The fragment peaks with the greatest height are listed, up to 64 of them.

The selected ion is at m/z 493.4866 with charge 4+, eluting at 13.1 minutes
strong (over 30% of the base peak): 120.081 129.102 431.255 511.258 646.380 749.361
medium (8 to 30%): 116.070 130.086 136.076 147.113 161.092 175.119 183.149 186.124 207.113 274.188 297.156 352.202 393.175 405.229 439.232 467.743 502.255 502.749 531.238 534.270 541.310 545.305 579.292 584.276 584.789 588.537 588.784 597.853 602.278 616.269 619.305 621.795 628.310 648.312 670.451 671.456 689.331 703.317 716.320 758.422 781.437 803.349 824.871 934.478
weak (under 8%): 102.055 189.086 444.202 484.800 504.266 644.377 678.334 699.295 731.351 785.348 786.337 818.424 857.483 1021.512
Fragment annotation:
175.119  y1
274.188  y2
405.229  y3
534.270  y4
648.312  y5
749.361  y6
439.232  y7^2
934.478  y8
467.743  y8^2
1021.512  y9
511.258  y9^2
584.789  y10^2
628.310  y11^2
531.238  b5
602.278  b6
716.320  b7
803.349  b8
731.351  y6-H2O
502.255  y9-H2O^2
502.749  y9-NH3^2
619.305  y11-H2O^2
699.295  b7-NH3
785.348  b8-H2O
393.175  b8-H2O^2
186.124  internal GK
102.055  immonium E
120.081  immonium F
Hits:
1. KTEGDANSFSGKTNEMVR - 0.99
Mods: none
Calculated monoisotopic mass: 1969.9164 Da
Bond coverage: 13 of 17
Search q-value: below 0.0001
Protein: Cell division protein FtsA (ftsA, B2ULV3)
Residues: 258-275
Neutral mass: 1969.917 Da

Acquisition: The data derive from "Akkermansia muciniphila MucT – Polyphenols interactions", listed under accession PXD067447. Species of origin: Akkermansia muciniphila ATCC BAA-835. Recorded for this sample: strain: MucT (ATCC BAA-835); material: cells; medium: basal medium; treatment: vehicle control; time: 21 h. Cleavage enzyme: trypsin. MS/MS on Orbitrap Exploris 480, fragmentation by HCD.